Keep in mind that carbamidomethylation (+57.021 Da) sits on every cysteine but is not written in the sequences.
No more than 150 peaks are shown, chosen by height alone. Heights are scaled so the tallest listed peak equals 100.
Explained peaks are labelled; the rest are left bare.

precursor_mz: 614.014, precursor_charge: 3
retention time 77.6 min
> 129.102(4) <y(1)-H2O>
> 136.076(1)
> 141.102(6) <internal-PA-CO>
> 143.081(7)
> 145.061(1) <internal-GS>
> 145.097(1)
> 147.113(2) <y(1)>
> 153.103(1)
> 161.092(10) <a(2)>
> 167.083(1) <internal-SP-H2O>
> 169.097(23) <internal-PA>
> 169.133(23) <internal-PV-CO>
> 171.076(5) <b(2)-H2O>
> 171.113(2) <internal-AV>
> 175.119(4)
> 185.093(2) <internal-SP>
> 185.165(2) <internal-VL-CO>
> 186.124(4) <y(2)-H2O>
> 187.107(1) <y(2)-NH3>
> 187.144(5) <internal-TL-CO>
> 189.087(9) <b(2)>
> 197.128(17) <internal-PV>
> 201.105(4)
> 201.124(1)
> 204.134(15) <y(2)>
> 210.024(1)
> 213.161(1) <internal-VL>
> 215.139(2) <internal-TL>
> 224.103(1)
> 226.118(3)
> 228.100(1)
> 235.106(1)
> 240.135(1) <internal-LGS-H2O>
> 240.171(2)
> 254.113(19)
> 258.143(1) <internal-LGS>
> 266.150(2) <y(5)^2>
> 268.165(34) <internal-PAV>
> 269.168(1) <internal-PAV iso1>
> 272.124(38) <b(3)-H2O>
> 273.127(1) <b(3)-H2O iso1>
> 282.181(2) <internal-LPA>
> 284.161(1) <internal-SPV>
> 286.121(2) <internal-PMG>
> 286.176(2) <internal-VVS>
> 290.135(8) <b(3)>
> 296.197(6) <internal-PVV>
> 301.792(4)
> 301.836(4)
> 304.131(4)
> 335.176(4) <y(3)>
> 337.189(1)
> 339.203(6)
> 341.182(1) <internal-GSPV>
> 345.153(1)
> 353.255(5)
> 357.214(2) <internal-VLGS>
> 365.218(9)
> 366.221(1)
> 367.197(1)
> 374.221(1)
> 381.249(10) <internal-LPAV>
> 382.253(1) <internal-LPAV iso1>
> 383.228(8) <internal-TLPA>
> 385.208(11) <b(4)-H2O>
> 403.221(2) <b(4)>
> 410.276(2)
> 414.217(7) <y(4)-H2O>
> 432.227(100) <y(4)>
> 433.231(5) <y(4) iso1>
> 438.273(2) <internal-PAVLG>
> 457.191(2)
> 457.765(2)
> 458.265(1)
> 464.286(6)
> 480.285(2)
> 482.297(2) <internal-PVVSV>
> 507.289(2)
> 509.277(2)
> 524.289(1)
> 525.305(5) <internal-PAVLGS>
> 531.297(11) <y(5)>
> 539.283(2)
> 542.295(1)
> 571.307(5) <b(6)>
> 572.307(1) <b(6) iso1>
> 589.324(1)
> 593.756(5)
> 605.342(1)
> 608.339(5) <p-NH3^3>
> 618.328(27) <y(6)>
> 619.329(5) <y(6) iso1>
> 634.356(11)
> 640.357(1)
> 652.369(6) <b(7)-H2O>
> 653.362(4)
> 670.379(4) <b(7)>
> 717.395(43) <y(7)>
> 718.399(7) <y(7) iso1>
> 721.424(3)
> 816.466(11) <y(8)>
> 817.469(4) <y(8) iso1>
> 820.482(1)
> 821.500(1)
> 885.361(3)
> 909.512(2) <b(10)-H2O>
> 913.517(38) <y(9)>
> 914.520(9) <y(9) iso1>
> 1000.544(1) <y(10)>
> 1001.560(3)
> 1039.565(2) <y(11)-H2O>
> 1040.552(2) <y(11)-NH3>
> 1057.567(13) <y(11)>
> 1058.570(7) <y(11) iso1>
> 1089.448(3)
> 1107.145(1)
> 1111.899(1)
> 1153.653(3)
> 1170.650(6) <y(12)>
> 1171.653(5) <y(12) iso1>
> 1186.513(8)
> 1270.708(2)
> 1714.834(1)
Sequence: STTLPAVLGSPVVSVPMGK, probability 0.99
Modifications: none
Calculated monoisotopic mass: 1839.0176 Da
Explained intensity: 79%
Protein match: Amidase domain-containing protein (SMACR_00502, A0A8S9A442)
Taxon: Sordaria macrospora
Neutral mass: 1839.020 Da
Specificity: one end was not made by the enzyme
Order not shown by the fragments: S1-T2, P5-A6

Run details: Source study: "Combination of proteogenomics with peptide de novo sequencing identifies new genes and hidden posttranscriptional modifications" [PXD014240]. Biological source: Sordaria macrospora. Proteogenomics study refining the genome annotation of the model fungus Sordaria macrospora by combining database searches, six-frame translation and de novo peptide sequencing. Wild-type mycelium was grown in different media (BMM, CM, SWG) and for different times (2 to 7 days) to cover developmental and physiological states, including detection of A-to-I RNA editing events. Recorded for this sample: strain: R19027 (wild type); genotype: wild type; genome: PRJNA391581; material: mycelium; time: 7 days; medium: BMM liquid medium; method: trypsin digestion, pH 8. The protease used was trypsin.